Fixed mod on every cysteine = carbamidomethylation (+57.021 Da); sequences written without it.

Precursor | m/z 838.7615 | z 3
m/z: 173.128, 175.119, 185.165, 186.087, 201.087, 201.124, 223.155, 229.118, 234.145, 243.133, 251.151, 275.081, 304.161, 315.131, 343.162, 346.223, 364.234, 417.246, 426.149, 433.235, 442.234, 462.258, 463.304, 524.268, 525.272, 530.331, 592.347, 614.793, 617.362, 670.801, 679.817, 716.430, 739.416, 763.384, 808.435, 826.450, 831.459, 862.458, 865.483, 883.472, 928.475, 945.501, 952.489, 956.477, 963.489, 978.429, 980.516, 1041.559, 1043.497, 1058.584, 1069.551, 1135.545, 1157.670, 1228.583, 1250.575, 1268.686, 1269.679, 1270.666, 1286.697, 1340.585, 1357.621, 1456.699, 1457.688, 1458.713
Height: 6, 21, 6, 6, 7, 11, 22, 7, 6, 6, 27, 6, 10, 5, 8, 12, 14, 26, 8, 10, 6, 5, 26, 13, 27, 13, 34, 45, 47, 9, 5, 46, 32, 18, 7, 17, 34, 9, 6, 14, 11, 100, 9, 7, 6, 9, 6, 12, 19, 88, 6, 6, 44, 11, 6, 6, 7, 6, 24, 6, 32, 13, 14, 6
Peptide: HILVEFSGCNAEVLNDVSIIER (confidence 99%)
Molecular formula: C109H176N30O36S; Matched intensity: 79%; Cleavages seen: 19 of 21; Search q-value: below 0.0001; Taxon: Bdellovibrio bacteriovorus; Observed mass: 2513.263 Da; Order taken from the database: H1-I2, N10-A11
Peak annotations: 173.128 [internal SI-CO]; 175.119 [y1]; 186.087 [internal NA]; 201.087 [internal AE]; 201.124 [internal SI]; 223.155 [a2]; 229.118 [internal VE]; 243.133 [internal IE]; 251.151 [b2]; 275.081 [internal CN]; 304.161 [y2]; 315.131 [internal NAE]; 343.162 [internal LND]; 346.223 [b3-H2O]; 364.234 [b3]; 417.246 [y3]; 433.235 [b8-H2O^2+]; 442.234 [b8^2+]; 463.304 [b4]; 530.331 [y4]; 592.347 [b5]; 614.793 [b11^2+]; 617.362 [y5]; 670.801 [b12-NH3^2+]; 716.430 [y6]; 739.416 [b6]; 808.435 [b7-H2O]; 826.450 [b7]; 831.459 [y7]; 883.472 [b8]; 928.475 [y8-NH3]; 945.501 [y8]; 1041.559 [y9-NH3]; 1043.497 [b9]; 1058.584 [y9]; 1228.583 [b11]; 1268.686 [y11-H2O]; 1269.679 [y11-NH3]; 1286.697 [y11]; 1340.585 [b12-NH3]; 1357.621 [b12]; 1456.699 [b13]

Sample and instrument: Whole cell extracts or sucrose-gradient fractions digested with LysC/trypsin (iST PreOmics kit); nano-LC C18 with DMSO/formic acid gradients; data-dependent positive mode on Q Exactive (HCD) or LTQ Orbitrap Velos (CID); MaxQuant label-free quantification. Sample details: organism: Bdellovibrio bacteriovorus; material: cells; extract: whole cell extract; method: Q Exactive, HCD, 120 min gradient. The protease used was trypsin. The fragmentation method was HCD.